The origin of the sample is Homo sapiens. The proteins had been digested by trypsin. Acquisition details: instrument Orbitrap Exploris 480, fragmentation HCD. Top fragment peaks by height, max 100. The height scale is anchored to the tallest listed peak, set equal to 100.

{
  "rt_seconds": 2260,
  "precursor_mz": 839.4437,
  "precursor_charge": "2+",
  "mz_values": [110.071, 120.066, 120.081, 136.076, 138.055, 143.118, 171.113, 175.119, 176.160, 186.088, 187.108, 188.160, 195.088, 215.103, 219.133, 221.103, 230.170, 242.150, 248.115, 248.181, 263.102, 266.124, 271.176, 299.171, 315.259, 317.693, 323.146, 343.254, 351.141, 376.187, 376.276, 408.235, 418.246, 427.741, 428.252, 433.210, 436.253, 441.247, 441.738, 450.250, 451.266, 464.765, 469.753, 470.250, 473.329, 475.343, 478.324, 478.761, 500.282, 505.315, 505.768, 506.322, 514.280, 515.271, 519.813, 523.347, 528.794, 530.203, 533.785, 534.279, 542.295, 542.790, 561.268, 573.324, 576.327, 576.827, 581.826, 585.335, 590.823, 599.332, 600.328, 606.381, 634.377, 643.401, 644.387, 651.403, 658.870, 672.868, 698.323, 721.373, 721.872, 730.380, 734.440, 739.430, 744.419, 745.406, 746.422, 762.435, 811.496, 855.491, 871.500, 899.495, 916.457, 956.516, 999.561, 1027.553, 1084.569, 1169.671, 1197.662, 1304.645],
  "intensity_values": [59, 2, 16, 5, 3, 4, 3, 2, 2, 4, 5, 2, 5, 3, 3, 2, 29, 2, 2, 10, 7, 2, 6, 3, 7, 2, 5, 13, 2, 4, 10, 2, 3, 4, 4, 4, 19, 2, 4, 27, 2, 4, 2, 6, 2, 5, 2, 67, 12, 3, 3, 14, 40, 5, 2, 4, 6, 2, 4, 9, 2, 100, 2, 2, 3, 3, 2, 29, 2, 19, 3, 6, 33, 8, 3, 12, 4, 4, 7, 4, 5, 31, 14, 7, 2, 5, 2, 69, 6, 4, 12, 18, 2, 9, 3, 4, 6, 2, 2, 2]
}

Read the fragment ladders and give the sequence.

Converting the precursor at m/z 839.4437 (2+) to neutral mass gives 1676.873 Da.

y series, reading in from the C-terminus, initial value water plus a proton (19.018):
y1 120.066: +101.048 = T
y2 219.133: +99.067 = V
y(n) 916.457: +697.324 = a gap, not read here
Gap between the last y ion and the whole peptide (MH+): 761.42 = a gap, not read here

b series (read from the N-terminus; start 1.007, a proton):
b1 343.254: +342.247 = L/I with the terminal +229.16
b2 506.322: +163.068 = Y
b3 634.377: +128.055 = Q
b4 762.435: +128.058 = Q
b5 899.495: +137.060 = H
b6 956.516: +57.021 = G
b7 1027.553: +71.037 = A
b8 1084.569: +57.016 = G
b9 1197.662: +113.093 = L/I

The complement of y 219.133 lies 262.09 from b 1197.662: perhaps D + F, or M + M (order unknown)

The steps fix [TMT6plex]-LYQQHGAGL(262.09 Da)VT, where a mass stands for residues that they leave open. L = Leu or Ile.

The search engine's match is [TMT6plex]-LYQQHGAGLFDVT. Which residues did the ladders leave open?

262.09 Da is FD, whose residues add up to 262.095.
Total: 1676.873 Da calculated, 1676.873 Da from the precursor.

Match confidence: high
Interpreted peaks: 110.071 = imm. H | 120.066 = y1 | 120.081 = imm. F | 136.076 = imm. Y | 143.118 = int(GL-CO) | 171.113 = int(GL) | 186.088 = int(GAG) | 187.108 = int(DV-CO) | 195.088 = int(HG) | 215.103 = int(DV) | 219.133 = y2 | 230.170 = intact tag | 242.150 = int(AGL) | 263.102 = int(FD) | 266.124 = int(QH) | 299.171 = int(GAGL) | 315.259 = a1 | 323.146 = int(QHG) | 343.254 = b1 | 376.187 = int(LFD) | 433.210 = int(GLFD) | 469.753 = b6-H2O++ | 470.250 = b6-NH3++ | 478.324 = a2 | 478.761 = b6++ | 505.768 = b7-NH3++ | 506.322 = b2 | 514.280 = b7++ | 533.785 = b8-H2O++ | 534.279 = b8-NH3++ | 542.790 = b8++ | 590.823 = b9-NH3++ | 599.332 = b9++ | 606.381 = a3 | 634.377 = b3 | 672.868 = b10++ | 721.373 = b11-H2O++ | 721.872 = b11-NH3++ | 730.380 = b11++ | 734.440 = a4 | 744.419 = b4-H2O | 745.406 = b4-NH3 | 762.435 = b4 | 871.500 = a5 | 899.495 = b5 | 916.457 = y9 | 956.516 = b6 | 999.561 = a7 | 1027.553 = b7 | 1084.569 = b8 | 1169.671 = a9 | 1197.662 = b9